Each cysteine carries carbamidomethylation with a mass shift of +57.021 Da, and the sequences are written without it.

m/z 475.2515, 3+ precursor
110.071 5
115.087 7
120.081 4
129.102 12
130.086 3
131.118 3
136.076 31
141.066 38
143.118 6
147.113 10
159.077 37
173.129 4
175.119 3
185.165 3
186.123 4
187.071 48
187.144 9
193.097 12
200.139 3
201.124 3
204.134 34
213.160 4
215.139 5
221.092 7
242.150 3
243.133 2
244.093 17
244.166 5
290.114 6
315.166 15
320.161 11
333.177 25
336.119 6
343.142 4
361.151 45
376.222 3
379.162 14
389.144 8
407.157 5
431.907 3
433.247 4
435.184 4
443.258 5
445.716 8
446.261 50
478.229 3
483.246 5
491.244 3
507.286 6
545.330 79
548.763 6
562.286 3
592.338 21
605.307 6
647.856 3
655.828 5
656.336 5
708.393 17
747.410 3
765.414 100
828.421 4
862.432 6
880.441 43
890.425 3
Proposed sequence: LTIMHSHIN[Deamidated]GATK - probable
Chemical formula: C61H102N18O19S; Calculated mass: 1422.7289 Da; Error: +2.6 ppm; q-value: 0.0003; From protein: E3 ubiquitin/ISG15 ligase TRIM25 (Trim25, Q61510); Protein positions: 205-217; Taxon: Mus musculus; Order taken from the database: S6-I8, G10-T12
Ions assigned: immonium H (110.071), y1-H2O (129.102), y1-NH3 (130.086), y1 (147.113), a2 (187.144), b2 (215.139), b6-H2O^2 (333.177), y4 (376.222), y9^2 (483.246), y5 (491.244), y10^2 (548.763), y11^2 (605.307), y12^2 (655.828), y12^2 isotope (656.336), y8 (828.421)

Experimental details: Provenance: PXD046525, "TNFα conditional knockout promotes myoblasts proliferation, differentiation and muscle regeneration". The sample is from Mus musculus. The study asks how loss of TNFα in muscle affects myoblast differentiation and which proteins in the TNFα pathway change. Primary myoblasts from floxed control and TNFα conditional knockout mice were differentiated for 2 days, and their nuclear and cytoplasmic proteins were profiled separately. Experimental condition: material: primary myoblasts; genotype: floxed control (Tnf flox); time: 2 days differentiation; extract: cytoplasmic protein fraction. Digested with trypsin. The measurements used Orbitrap Exploris 480 as the mass spectrometer and HCD for fragmentation.